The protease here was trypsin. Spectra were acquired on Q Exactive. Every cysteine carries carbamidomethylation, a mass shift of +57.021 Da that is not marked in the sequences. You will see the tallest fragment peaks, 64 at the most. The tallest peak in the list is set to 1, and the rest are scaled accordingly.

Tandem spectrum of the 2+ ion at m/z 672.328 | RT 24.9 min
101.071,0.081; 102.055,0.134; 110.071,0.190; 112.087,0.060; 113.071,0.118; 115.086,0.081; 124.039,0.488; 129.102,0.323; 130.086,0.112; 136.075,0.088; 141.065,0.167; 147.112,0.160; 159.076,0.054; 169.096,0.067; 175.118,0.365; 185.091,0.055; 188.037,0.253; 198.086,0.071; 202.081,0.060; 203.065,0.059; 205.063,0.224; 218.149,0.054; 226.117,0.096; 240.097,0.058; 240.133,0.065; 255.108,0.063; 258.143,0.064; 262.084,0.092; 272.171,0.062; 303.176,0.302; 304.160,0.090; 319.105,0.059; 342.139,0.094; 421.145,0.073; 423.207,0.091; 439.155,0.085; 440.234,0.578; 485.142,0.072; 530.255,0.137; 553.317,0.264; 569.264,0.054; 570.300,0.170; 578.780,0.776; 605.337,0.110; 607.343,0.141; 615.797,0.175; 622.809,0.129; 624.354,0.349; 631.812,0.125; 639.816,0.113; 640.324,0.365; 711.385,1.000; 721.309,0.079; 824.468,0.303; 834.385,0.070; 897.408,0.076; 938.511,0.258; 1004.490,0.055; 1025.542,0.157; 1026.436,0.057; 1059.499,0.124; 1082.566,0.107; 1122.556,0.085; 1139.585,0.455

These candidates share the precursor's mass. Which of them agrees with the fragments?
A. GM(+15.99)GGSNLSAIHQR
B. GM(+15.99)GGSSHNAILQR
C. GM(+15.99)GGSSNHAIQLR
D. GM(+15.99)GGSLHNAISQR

GM(+15.99)GGSNLSAIHQR, candidate A.

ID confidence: 0.99
Fragment matches: y6+ 711.385, y3+ 440.234, y11+ 1139.585, y1+ 175.118, prec-CH4SO++ 640.324, y5+ 624.354, y7+ 824.468, y2+ 303.176, y4+ 553.317, y8+ 938.511, b2+ 205.063, Imm-H 110.071, y11++ 570.300, b2-CH4SO+ 141.065, y9+ 1025.542, y10+ 1082.566, b5-CH4SO+ 342.139, b3+ 262.084, y3-NH3+ 423.207, y11-NH3+ 1122.556, Imm-Q 101.071, b3-CH4SO+ 198.086, b4-CH4SO+ 255.108, SN internal 202.081, Imm-R-NH3 112.087, b4+ 319.105, b7-CH4SO+ 569.264, SA internal 159.076